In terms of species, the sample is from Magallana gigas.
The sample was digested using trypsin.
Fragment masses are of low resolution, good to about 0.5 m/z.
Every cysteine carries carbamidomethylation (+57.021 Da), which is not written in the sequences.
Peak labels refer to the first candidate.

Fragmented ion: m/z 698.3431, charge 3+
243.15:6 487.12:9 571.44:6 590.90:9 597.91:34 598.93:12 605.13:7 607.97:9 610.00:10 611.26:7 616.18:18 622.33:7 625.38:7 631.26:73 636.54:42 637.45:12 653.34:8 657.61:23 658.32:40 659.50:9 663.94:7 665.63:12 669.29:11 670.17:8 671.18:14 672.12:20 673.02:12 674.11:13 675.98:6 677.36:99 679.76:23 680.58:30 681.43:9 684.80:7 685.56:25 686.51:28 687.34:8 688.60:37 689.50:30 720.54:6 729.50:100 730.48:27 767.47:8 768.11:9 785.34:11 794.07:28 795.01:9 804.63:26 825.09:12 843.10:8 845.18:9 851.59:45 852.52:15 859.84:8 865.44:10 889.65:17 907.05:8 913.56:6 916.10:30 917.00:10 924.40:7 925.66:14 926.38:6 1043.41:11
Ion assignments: 631.26 -> y17³⁺, 889.65 -> y16²⁺, 671.18 -> b6-H2O, 825.09 -> y15²⁺, 1043.41 -> b9, 865.44 -> y8, 845.18 -> b7, 767.47 -> y14²⁺, 622.33 -> y6, 926.38 -> b8-H2O
Top candidate: SDLEDERVVGKDQGM[+15.9949]SLAK
Estimated probability: 90%
Monoisotopic mass: 2092.0106 Da | Mass error: -1.5 ppm | Intensity explained: 14% | Bonds covered: 8 of 18 | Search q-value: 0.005 | Measured neutral mass: 2092.007 Da